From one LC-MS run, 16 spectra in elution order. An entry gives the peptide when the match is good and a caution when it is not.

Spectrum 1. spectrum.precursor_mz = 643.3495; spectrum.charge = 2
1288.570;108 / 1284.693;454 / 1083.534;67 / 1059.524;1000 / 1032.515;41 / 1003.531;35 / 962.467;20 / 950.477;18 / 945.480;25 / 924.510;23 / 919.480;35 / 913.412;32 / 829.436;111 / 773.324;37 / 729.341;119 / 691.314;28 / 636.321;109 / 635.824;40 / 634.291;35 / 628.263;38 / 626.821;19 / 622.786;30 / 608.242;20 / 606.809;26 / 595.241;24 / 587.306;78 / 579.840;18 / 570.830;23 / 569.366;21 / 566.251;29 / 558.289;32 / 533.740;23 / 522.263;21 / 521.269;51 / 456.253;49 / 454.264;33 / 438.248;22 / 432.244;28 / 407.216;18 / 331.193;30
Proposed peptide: IIPGSKEETPSK, probability 90%
PTMs: none
Molecular formula: C56H96N14O20
Cleavages seen: 4 of 11
Species: Homo sapiens
Identified fragments:
1288.570;108 ? / 1284.693;454 ? / 1083.534;67 ? / 1059.524;1000 y10 / 1032.515;41 ? / 1003.531;35 ? / 962.467;20 y9 / 950.477;18 ? / 945.480;25 ? / 924.510;23 ? / 919.480;35 ? / 913.412;32 ? / 829.436;111 ? / 773.324;37 ? / 729.341;119 ? / 691.314;28 ? / 636.321;109 ? / 635.824;40 ? / 634.291;35 ? / 628.263;38 ? / 626.821;19 ? / 622.786;30 ? / 608.242;20 ? / 606.809;26 ? / 595.241;24 ? / 587.306;78 ? / 579.840;18 ? / 570.830;23 ? / 569.366;21 ? / 566.251;29 ? / 558.289;32 ? / 533.740;23 ? / 522.263;21 ? / 521.269;51 y10-H2O^2 / 456.253;49 ? / 454.264;33 ? / 438.248;22 ? / 432.244;28 y4 / 407.216;18 ? / 331.193;30 y3

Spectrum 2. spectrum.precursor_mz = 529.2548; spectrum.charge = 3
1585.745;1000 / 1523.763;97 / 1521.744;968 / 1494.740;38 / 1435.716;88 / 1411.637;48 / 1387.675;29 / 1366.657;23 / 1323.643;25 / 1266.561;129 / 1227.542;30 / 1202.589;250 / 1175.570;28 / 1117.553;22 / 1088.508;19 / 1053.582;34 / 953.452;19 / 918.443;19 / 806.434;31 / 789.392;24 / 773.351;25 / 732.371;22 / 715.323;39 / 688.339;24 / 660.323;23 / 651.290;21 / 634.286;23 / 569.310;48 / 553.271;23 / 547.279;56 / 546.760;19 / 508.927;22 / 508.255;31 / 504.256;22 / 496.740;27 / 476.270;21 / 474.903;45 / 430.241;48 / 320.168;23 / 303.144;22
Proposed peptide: YRPSM[Oxidation]EGYRAPSR, probability 90%
PTMs: oxidation on M5
Molecular formula: C67H104N22O21S
Cleavages seen: 8 of 12
Species: Homo sapiens
Identified fragments:
1585.745;1000 p / 1523.763;97 ? / 1521.744;968 ? / 1494.740;38 ? / 1435.716;88 ? / 1411.637;48 b12 / 1387.675;29 ? / 1366.657;23 ? / 1323.643;25 ? / 1266.561;129 ? / 1227.542;30 b10 / 1202.589;250 y11-CH4SO / 1175.570;28 ? / 1117.553;22 ? / 1088.508;19 ? / 1053.582;34 ? / 953.452;19 ? / 918.443;19 y8-NH3 / 806.434;31 y7 / 789.392;24 y7-NH3 / 773.351;25 b7-CH4SO / 732.371;22 y6-NH3 / 715.323;39 ? / 688.339;24 ? / 660.323;23 ? / 651.290;21 b5 / 634.286;23 ? / 569.310;48 y5-NH3 / 553.271;23 ? / 547.279;56 ? / 546.760;19 ? / 508.927;22 ? / 508.255;31 ? / 504.256;22 b4 / 496.740;27 ? / 476.270;21 ? / 474.903;45 y12^3 / 430.241;48 y4 / 320.168;23 b2 / 303.144;22 b2-NH3

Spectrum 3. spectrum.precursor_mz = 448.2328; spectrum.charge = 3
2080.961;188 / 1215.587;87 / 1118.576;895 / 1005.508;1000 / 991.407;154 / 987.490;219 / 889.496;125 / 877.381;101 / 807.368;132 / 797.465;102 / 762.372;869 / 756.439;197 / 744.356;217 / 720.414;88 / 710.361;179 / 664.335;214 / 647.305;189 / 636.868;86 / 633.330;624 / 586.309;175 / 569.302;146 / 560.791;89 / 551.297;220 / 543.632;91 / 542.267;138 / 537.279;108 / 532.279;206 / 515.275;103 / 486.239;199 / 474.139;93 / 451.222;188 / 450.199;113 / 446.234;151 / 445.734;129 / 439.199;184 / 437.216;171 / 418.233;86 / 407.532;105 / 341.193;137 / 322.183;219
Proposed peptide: [Gln->pyro-Glu]-QLIDKETNDRK, probability 99%
PTMs: cyclisation to pyroglutamate on the N-terminus
Molecular formula: C56H95N17O21
Cleavages seen: 7 of 10
Species: Homo sapiens
Identified fragments:
2080.961;188 ? / 1215.587;87 ? / 1118.576;895 y9 / 1005.508;1000 y8 / 991.407;154 ? / 987.490;219 y8-H2O / 889.496;125 ? / 877.381;101 ? / 807.368;132 ? / 797.465;102 ? / 762.372;869 y6 / 756.439;197 ? / 744.356;217 y6-H2O / 720.414;88 ? / 710.361;179 b6 / 664.335;214 ? / 647.305;189 ? / 636.868;86 ? / 633.330;624 y5 / 586.309;175 ? / 569.302;146 ? / 560.791;89 ? / 551.297;220 ? / 543.632;91 ? / 542.267;138 ? / 537.279;108 ? / 532.279;206 y4 / 515.275;103 ? / 486.239;199 ? / 474.139;93 ? / 451.222;188 ? / 450.199;113 ? / 446.234;151 ? / 445.734;129 y7^2 / 439.199;184 ? / 437.216;171 y7-NH3^2 / 418.233;86 y3 / 407.532;105 ? / 341.193;137 ? / 322.183;219 ?

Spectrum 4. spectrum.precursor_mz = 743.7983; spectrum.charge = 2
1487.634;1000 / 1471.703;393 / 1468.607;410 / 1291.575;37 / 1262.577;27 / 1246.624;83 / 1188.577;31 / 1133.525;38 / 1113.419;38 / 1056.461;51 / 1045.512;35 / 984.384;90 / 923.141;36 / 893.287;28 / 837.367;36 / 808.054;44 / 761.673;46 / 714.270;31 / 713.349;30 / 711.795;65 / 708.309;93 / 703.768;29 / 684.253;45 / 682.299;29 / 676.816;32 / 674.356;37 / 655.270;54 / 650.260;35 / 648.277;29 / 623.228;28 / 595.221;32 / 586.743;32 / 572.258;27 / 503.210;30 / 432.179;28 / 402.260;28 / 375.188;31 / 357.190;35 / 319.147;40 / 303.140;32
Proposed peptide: STNEAM[Oxidation]EWM[Oxidation]NNK, probability 90%
PTMs: oxidation on M6 and oxidation on M9
Molecular formula: C59H91N17O24S2
Cleavages seen: 4 of 11
Species: Homo sapiens
Identified fragments:
1487.634;1000 ? / 1471.703;393 ? / 1468.607;410 ? / 1291.575;37 ? / 1262.577;27 ? / 1246.624;83 ? / 1188.577;31 ? / 1133.525;38 ? / 1113.419;38 ? / 1056.461;51 ? / 1045.512;35 ? / 984.384;90 y7 / 923.141;36 ? / 893.287;28 ? / 837.367;36 y6 / 808.054;44 ? / 761.673;46 ? / 714.270;31 ? / 713.349;30 ? / 711.795;65 ? / 708.309;93 y5 / 703.768;29 ? / 684.253;45 ? / 682.299;29 ? / 676.816;32 ? / 674.356;37 ? / 655.270;54 ? / 650.260;35 ? / 648.277;29 ? / 623.228;28 ? / 595.221;32 ? / 586.743;32 ? / 572.258;27 ? / 503.210;30 b5 / 432.179;28 b4 / 402.260;28 ? / 375.188;31 ? / 357.190;35 y3-H2O / 319.147;40 ? / 303.140;32 ?

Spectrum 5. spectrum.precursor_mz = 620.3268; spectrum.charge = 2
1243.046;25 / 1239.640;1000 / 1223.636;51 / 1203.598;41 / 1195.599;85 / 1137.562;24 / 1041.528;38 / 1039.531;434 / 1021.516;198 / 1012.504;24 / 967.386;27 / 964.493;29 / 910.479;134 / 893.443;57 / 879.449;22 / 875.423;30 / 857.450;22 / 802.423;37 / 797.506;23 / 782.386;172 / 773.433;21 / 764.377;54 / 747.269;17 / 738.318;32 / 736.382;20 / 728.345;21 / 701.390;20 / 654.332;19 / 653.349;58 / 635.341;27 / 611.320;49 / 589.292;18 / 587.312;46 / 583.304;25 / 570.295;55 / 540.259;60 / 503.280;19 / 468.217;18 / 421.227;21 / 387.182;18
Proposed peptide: TVEKELTYEK, probability 99%
PTMs: none
Molecular formula: C55H90N12O20
Cleavages seen: 6 of 9
Species: Homo sapiens
Identified fragments:
1243.046;25 ? / 1239.640;1000 p / 1223.636;51 ? / 1203.598;41 ? / 1195.599;85 ? / 1137.562;24 ? / 1041.528;38 ? / 1039.531;434 y8 / 1021.516;198 y8-H2O / 1012.504;24 ? / 967.386;27 ? / 964.493;29 b8 / 910.479;134 y7 / 893.443;57 y7-NH3 / 879.449;22 ? / 875.423;30 ? / 857.450;22 ? / 802.423;37 ? / 797.506;23 ? / 782.386;172 y6 / 773.433;21 ? / 764.377;54 y6-H2O / 747.269;17 ? / 738.318;32 ? / 736.382;20 ? / 728.345;21 ? / 701.390;20 ? / 654.332;19 ? / 653.349;58 y5 / 635.341;27 y5-H2O / 611.320;49 p-H2O^2 / 589.292;18 ? / 587.312;46 b5 / 583.304;25 ? / 570.295;55 ? / 540.259;60 y4 / 503.280;19 ? / 468.217;18 ? / 421.227;21 ? / 387.182;18 EKE internal

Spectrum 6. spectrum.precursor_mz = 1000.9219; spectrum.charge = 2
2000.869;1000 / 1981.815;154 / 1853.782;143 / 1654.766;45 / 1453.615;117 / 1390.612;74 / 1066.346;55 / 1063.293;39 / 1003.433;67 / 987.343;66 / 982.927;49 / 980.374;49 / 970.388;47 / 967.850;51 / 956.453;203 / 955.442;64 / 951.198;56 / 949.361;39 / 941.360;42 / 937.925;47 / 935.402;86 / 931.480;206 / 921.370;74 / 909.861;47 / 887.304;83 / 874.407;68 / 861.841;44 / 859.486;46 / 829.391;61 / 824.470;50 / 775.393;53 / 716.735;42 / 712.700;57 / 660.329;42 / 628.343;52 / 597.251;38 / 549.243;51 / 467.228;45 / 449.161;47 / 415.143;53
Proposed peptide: M[Oxidation]AETVDTSEM[Oxidation]VNGATEQR, probability 60%
Identified fragments:
2000.869;1000 ? / 1981.815;154 ? / 1853.782;143 y17 / 1654.766;45 ? / 1453.615;117 y13 / 1390.612;74 ? / 1066.346;55 ? / 1063.293;39 ? / 1003.433;67 ? / 987.343;66 ? / 982.927;49 ? / 980.374;49 b9 / 970.388;47 ? / 967.850;51 ? / 956.453;203 ? / 955.442;64 ? / 951.198;56 ? / 949.361;39 ? / 941.360;42 ? / 937.925;47 ? / 935.402;86 ? / 931.480;206 ? / 921.370;74 ? / 909.861;47 ? / 887.304;83 ? / 874.407;68 ? / 861.841;44 ? / 859.486;46 ? / 829.391;61 ? / 824.470;50 ? / 775.393;53 ? / 716.735;42 ? / 712.700;57 ? / 660.329;42 ? / 628.343;52 ? / 597.251;38 ? / 549.243;51 ? / 467.228;45 ? / 449.161;47 ? / 415.143;53 ?

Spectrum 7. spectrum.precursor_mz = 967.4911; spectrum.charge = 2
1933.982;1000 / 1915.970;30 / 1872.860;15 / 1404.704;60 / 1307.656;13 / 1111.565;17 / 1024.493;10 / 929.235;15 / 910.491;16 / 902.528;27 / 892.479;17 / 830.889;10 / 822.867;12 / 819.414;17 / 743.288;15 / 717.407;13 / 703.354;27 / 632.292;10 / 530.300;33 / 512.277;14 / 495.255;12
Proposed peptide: AKTQTPPVSPAPQPTEER, probability 60%
Identified fragments:
1933.982;1000 p / 1915.970;30 ? / 1872.860;15 ? / 1404.704;60 y13 / 1307.656;13 y12 / 1111.565;17 ? / 1024.493;10 y9 / 929.235;15 ? / 910.491;16 b9 / 902.528;27 ? / 892.479;17 b9-H2O / 830.889;10 ? / 822.867;12 ? / 819.414;17 ? / 743.288;15 ? / 717.407;13 ? / 703.354;27 ? / 632.292;10 ? / 530.300;33 b5 / 512.277;14 b5-H2O / 495.255;12 ?

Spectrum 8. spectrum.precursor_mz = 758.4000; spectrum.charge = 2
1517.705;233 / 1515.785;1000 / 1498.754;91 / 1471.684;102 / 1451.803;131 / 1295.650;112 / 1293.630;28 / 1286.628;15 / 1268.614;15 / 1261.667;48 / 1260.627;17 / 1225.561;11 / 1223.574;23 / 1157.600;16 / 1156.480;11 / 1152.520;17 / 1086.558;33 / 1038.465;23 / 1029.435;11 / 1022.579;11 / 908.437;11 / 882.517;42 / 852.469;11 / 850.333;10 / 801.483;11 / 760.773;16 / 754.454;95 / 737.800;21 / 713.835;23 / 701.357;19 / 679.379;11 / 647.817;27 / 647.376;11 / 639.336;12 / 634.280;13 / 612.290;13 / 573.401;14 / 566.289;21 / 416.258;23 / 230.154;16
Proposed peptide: TKEAGM[Oxidation]QPQLQIR, probability 90%
PTMs: oxidation on M6
Molecular formula: C63H110N20O21S
Cleavages seen: 6 of 12
Species: Homo sapiens
Identified fragments:
1517.705;233 ? / 1515.785;1000 p / 1498.754;91 ? / 1471.684;102 ? / 1451.803;131 ? / 1295.650;112 ? / 1293.630;28 ? / 1286.628;15 y11 / 1268.614;15 y11-H2O / 1261.667;48 ? / 1260.627;17 ? / 1225.561;11 ? / 1223.574;23 ? / 1157.600;16 y10 / 1156.480;11 ? / 1152.520;17 ? / 1086.558;33 y9 / 1038.465;23 ? / 1029.435;11 ? / 1022.579;11 ? / 908.437;11 ? / 882.517;42 y7 / 852.469;11 ? / 850.333;10 ? / 801.483;11 ? / 760.773;16 ? / 754.454;95 y6 / 737.800;21 ? / 713.835;23 ? / 701.357;19 ? / 679.379;11 ? / 647.817;27 ? / 647.376;11 ? / 639.336;12 ? / 634.280;13 b6 / 612.290;13 ? / 573.401;14 ? / 566.289;21 ? / 416.258;23 y3 / 230.154;16 b2

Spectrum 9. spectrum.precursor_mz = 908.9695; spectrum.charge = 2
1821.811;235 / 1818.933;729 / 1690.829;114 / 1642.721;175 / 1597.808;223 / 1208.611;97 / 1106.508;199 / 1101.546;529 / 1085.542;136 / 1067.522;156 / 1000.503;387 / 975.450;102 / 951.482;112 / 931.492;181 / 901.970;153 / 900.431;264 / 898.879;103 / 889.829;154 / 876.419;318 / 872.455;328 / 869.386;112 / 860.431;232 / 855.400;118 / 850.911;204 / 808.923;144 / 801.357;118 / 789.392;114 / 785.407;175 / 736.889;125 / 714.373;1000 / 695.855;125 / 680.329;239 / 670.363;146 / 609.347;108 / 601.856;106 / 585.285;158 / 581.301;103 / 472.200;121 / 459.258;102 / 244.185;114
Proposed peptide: VLDTSSLTQSAPASPTNK, probability 90%
PTMs: none
Molecular formula: C76H129N21O30
Cleavages seen: 6 of 17
Species: Homo sapiens
Identified fragments:
1821.811;235 ? / 1818.933;729 ? / 1690.829;114 ? / 1642.721;175 ? / 1597.808;223 ? / 1208.611;97 ? / 1106.508;199 ? / 1101.546;529 y11 / 1085.542;136 b11-H2O / 1067.522;156 ? / 1000.503;387 y10 / 975.450;102 ? / 951.482;112 ? / 931.492;181 ? / 901.970;153 ? / 900.431;264 ? / 898.879;103 ? / 889.829;154 ? / 876.419;318 ? / 872.455;328 y9 / 869.386;112 ? / 860.431;232 ? / 855.400;118 ? / 850.911;204 y17-NH3^2 / 808.923;144 ? / 801.357;118 ? / 789.392;114 ? / 785.407;175 y8 / 736.889;125 ? / 714.373;1000 y7 / 695.855;125 ? / 680.329;239 ? / 670.363;146 ? / 609.347;108 ? / 601.856;106 ? / 585.285;158 b6-H2O / 581.301;103 ? / 472.200;121 ? / 459.258;102 y4 / 244.185;114 ?

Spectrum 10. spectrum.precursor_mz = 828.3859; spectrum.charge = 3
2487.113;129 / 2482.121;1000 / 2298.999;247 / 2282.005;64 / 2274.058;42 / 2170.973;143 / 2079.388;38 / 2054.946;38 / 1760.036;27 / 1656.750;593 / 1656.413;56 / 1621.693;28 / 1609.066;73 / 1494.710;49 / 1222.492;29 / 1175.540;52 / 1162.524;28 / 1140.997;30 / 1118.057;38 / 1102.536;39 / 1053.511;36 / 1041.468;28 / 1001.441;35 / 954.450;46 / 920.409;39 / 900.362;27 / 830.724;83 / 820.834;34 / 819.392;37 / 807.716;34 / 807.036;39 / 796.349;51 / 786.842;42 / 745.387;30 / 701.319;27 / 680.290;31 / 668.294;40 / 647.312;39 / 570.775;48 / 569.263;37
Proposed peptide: ALEDFADNIKNDPDKEYNM[Oxidation]PK, probability 90%
PTMs: oxidation on M19
Molecular formula: C107H163N27O39S
Cleavages seen: 7 of 20
Species: Homo sapiens
Identified fragments:
2487.113;129 ? / 2482.121;1000 ? / 2298.999;247 y19 / 2282.005;64 y19-NH3 / 2274.058;42 ? / 2170.973;143 ? / 2079.388;38 ? / 2054.946;38 y17 / 1760.036;27 ? / 1656.750;593 ? / 1656.413;56 ? / 1621.693;28 ? / 1609.066;73 ? / 1494.710;49 y12 / 1222.492;29 ? / 1175.540;52 ? / 1162.524;28 ? / 1140.997;30 y19-H2O^2 / 1118.057;38 ? / 1102.536;39 ? / 1053.511;36 ? / 1041.468;28 ? / 1001.441;35 ? / 954.450;46 y16^2 / 920.409;39 ? / 900.362;27 ? / 830.724;83 ? / 820.834;34 ? / 819.392;37 ? / 807.716;34 ? / 807.036;39 ? / 796.349;51 ? / 786.842;42 ? / 745.387;30 ? / 701.319;27 ? / 680.290;31 ? / 668.294;40 y5 / 647.312;39 b6 / 570.775;48 ? / 569.263;37 y9^2

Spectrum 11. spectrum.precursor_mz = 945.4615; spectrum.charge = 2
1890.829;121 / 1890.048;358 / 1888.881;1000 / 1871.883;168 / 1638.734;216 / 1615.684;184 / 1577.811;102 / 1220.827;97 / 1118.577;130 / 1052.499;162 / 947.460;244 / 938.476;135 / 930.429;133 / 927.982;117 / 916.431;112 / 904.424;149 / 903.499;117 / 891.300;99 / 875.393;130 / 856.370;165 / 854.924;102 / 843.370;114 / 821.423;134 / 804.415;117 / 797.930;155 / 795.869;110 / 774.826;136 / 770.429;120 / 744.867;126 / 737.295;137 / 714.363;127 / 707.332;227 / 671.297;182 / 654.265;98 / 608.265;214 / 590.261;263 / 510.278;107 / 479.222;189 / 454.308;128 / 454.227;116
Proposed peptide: ADELNQTGQILVEQM[Oxidation]GK, probability 90%
PTMs: oxidation on M15
Molecular formula: C78H132N22O30S
Cleavages seen: 5 of 16
Species: Homo sapiens
Identified fragments:
1890.829;121 ? / 1890.048;358 ? / 1888.881;1000 ? / 1871.883;168 ? / 1638.734;216 ? / 1615.684;184 ? / 1577.811;102 ? / 1220.827;97 ? / 1118.577;130 y10 / 1052.499;162 b10-H2O / 947.460;244 ? / 938.476;135 ? / 930.429;133 ? / 927.982;117 ? / 916.431;112 ? / 904.424;149 ? / 903.499;117 ? / 891.300;99 ? / 875.393;130 ? / 856.370;165 ? / 854.924;102 ? / 843.370;114 ? / 821.423;134 ? / 804.415;117 ? / 797.930;155 ? / 795.869;110 ? / 774.826;136 ? / 770.429;120 ? / 744.867;126 ? / 737.295;137 ? / 714.363;127 ? / 707.332;227 y6 / 671.297;182 b6 / 654.265;98 b6-NH3 / 608.265;214 y5 / 590.261;263 ? / 510.278;107 ? / 479.222;189 y4 / 454.308;128 ? / 454.227;116 ?

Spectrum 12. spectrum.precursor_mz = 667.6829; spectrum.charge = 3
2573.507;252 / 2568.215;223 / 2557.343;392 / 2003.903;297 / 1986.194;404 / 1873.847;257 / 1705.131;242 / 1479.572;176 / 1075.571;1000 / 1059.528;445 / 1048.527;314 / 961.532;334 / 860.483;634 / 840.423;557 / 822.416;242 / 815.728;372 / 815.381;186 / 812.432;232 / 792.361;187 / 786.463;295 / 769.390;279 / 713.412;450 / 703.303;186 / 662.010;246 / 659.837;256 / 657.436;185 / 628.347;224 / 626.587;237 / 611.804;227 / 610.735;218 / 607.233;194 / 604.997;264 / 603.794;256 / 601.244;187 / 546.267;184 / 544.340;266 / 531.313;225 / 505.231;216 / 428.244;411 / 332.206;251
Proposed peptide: RLQEQNAIDM[Oxidation]EIIVNAK, probability 90%
PTMs: oxidation on M10
Molecular formula: C84H145N25O29S
Cleavages seen: 5 of 16
Species: Homo sapiens
Identified fragments:
2573.507;252 ? / 2568.215;223 ? / 2557.343;392 ? / 2003.903;297 ? / 1986.194;404 ? / 1873.847;257 ? / 1705.131;242 ? / 1479.572;176 ? / 1075.571;1000 ? / 1059.528;445 ? / 1048.527;314 y9 / 961.532;334 ? / 860.483;634 ? / 840.423;557 b7 / 822.416;242 b7-H2O / 815.728;372 ? / 815.381;186 ? / 812.432;232 a7 / 792.361;187 ? / 786.463;295 y7 / 769.390;279 b6 / 713.412;450 ? / 703.303;186 ? / 662.010;246 p-NH3^3 / 659.837;256 ? / 657.436;185 ? / 628.347;224 ? / 626.587;237 ? / 611.804;227 ? / 610.735;218 ? / 607.233;194 ? / 604.997;264 ? / 603.794;256 ? / 601.244;187 ? / 546.267;184 ? / 544.340;266 y5 / 531.313;225 ? / 505.231;216 ? / 428.244;411 ? / 332.206;251 ?
Likely also present: IM[Oxidation]NTFSVVPSPK/2 at m/z 668.35, with 428.244 = y4, 713.412 = y7, 860.483 = y8, 961.532 = y9, 1075.571 = y10

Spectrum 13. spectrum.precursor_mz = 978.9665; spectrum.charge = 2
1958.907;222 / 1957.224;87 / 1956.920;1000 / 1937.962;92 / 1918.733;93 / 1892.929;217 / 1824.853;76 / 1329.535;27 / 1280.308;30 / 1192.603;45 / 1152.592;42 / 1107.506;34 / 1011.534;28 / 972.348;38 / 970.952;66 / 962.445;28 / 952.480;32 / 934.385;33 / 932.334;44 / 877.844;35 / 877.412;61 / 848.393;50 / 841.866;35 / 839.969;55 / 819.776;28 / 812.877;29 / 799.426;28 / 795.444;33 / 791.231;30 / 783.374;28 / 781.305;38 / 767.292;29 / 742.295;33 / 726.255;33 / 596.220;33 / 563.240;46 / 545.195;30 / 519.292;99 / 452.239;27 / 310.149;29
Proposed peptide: DKM[Oxidation]AEDEVEVYIPQFK, probability 60%
Identified fragments:
1958.907;222 ? / 1957.224;87 ? / 1956.920;1000 p / 1937.962;92 ? / 1918.733;93 ? / 1892.929;217 ? / 1824.853;76 y15-NH3 / 1329.535;27 ? / 1280.308;30 ? / 1192.603;45 ? / 1152.592;42 ? / 1107.506;34 ? / 1011.534;28 ? / 972.348;38 ? / 970.952;66 ? / 962.445;28 ? / 952.480;32 ? / 934.385;33 b8 / 932.334;44 ? / 877.844;35 ? / 877.412;61 ? / 848.393;50 y14-H2O^2 / 841.866;35 ? / 839.969;55 ? / 819.776;28 ? / 812.877;29 ? / 799.426;28 ? / 795.444;33 y6 / 791.231;30 ? / 783.374;28 ? / 781.305;38 ? / 767.292;29 ? / 742.295;33 ? / 726.255;33 ? / 596.220;33 ? / 563.240;46 ? / 545.195;30 ? / 519.292;99 y4 / 452.239;27 ? / 310.149;29 ?

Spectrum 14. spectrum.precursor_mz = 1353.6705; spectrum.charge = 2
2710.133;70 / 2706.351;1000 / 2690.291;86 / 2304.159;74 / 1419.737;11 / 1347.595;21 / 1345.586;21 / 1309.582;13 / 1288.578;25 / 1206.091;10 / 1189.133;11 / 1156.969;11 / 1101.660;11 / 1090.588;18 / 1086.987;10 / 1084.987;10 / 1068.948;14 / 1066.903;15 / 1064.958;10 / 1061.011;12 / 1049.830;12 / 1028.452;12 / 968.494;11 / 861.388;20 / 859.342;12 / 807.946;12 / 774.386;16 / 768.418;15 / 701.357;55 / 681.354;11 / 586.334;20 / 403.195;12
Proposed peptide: AASTAPSSTSTPAASSAGLIYIDPSNLR, probability 60%
Identified fragments:
2710.133;70 ? / 2706.351;1000 p / 2690.291;86 ? / 2304.159;74 ? / 1419.737;11 ? / 1347.595;21 ? / 1345.586;21 ? / 1309.582;13 ? / 1288.578;25 b15 / 1206.091;10 ? / 1189.133;11 ? / 1156.969;11 ? / 1101.660;11 ? / 1090.588;18 y9 / 1086.987;10 ? / 1084.987;10 ? / 1068.948;14 ? / 1066.903;15 ? / 1064.958;10 ? / 1061.011;12 ? / 1049.830;12 ? / 1028.452;12 ? / 968.494;11 ? / 861.388;20 b10 / 859.342;12 ? / 807.946;12 ? / 774.386;16 ? / 768.418;15 ? / 701.357;55 y6 / 681.354;11 ? / 586.334;20 y5 / 403.195;12 ?

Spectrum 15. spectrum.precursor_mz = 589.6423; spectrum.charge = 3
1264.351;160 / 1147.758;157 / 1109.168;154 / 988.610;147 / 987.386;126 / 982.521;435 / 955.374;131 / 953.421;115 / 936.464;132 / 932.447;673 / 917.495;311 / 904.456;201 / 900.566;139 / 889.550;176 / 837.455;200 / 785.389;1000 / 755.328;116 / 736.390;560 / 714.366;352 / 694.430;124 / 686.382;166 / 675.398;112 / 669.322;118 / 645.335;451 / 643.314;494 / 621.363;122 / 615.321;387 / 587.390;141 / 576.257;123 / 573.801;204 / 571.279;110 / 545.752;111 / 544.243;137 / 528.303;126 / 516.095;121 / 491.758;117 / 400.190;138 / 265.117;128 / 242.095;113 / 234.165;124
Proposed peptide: RGSEGGVAAFVDFVDIK, probability 90%
PTMs: none
Molecular formula: C79H123N21O25
Cleavages seen: 7 of 16
Species: Homo sapiens
Identified fragments:
1264.351;160 ? / 1147.758;157 ? / 1109.168;154 ? / 988.610;147 ? / 987.386;126 ? / 982.521;435 y8 / 955.374;131 ? / 953.421;115 ? / 936.464;132 ? / 932.447;673 b10 / 917.495;311 ? / 904.456;201 a10 / 900.566;139 ? / 889.550;176 ? / 837.455;200 ? / 785.389;1000 b9 / 755.328;116 ? / 736.390;560 y6 / 714.366;352 b8 / 694.430;124 ? / 686.382;166 ? / 675.398;112 ? / 669.322;118 ? / 645.335;451 ? / 643.314;494 b7 / 621.363;122 y5 / 615.321;387 a7 / 587.390;141 ? / 576.257;123 ? / 573.801;204 ? / 571.279;110 ? / 545.752;111 ? / 544.243;137 b6 / 528.303;126 ? / 516.095;121 ? / 491.758;117 y8^2 / 400.190;138 ? / 265.117;128 ? / 242.095;113 ? / 234.165;124 ?

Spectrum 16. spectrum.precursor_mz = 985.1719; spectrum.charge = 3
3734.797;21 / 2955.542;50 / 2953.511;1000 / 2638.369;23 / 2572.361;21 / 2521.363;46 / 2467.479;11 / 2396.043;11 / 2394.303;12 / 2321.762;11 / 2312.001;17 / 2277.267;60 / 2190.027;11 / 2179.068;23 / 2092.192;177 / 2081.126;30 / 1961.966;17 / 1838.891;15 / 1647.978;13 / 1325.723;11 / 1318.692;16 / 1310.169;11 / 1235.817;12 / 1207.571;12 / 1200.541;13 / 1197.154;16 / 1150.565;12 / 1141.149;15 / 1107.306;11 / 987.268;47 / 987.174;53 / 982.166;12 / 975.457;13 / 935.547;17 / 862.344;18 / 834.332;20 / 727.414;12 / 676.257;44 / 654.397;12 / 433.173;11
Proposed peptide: M[Oxidation]AVDQDWPSVYPVAAPFKPSAVPLPVR, probability 60%
Identified fragments:
3734.797;21 ? / 2955.542;50 ? / 2953.511;1000 p / 2638.369;23 ? / 2572.361;21 ? / 2521.363;46 y23 / 2467.479;11 ? / 2396.043;11 ? / 2394.303;12 ? / 2321.762;11 ? / 2312.001;17 ? / 2277.267;60 ? / 2190.027;11 ? / 2179.068;23 ? / 2092.192;177 y20 / 2081.126;30 ? / 1961.966;17 ? / 1838.891;15 ? / 1647.978;13 ? / 1325.723;11 ? / 1318.692;16 y24^2 / 1310.169;11 y24-NH3^2 / 1235.817;12 ? / 1207.571;12 ? / 1200.541;13 ? / 1197.154;16 y22^2 / 1150.565;12 ? / 1141.149;15 ? / 1107.306;11 ? / 987.268;47 ? / 987.174;53 ? / 982.166;12 ? / 975.457;13 ? / 935.547;17 ? / 862.344;18 b7 / 834.332;20 ? / 727.414;12 ? / 676.257;44 b6 / 654.397;12 y12^2 / 433.173;11 b4

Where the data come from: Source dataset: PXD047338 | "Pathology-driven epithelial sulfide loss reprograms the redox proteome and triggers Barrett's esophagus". Species: Homo sapiens. Recorded for this sample: material: esophageal biopsy. Enzymatic digestion was performed using trypsin. Instrument of acquisition: timsTOF Pro 2.